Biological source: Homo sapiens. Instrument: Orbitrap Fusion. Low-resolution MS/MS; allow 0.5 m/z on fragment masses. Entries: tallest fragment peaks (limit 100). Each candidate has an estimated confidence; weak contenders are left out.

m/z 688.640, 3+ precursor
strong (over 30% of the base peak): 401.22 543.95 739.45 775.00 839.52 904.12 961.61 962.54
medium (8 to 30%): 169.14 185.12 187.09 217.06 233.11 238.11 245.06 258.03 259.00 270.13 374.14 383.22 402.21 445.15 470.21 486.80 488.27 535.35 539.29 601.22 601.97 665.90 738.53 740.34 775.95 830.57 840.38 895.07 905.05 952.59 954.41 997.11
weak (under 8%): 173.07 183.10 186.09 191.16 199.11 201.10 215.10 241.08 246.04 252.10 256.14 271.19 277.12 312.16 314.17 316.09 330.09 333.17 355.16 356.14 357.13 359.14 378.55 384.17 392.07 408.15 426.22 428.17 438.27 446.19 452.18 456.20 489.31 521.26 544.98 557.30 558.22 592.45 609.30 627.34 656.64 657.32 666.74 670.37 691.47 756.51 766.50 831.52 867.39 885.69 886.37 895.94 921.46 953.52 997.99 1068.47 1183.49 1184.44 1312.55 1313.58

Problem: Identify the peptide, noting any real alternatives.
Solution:
1. AADEEAFEDNSEEYIR[+10.0083]R[+10.0083] [0.99]

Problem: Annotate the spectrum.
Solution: 185.12 y1+, 258.03 b3+, 401.22 y9+++, 486.80 y7++, 488.27 a5+, 543.95 y8++, 601.22 y9++, 627.34 y4+, 665.90 y10++, 738.53 y5-H2O+, 739.45 y11++, 756.51 y5+, 775.00 y12++, 830.57 y13-H2O++, 839.52 y13++, 895.07 y14-H2O++, 904.12 y14++, 952.59 y15-H2O++, 954.41 y7-H2O+, 961.61 y15++, 997.11 y16++

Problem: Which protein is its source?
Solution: Exportin-2 (CSE1L, P55060), residues 356 to 372.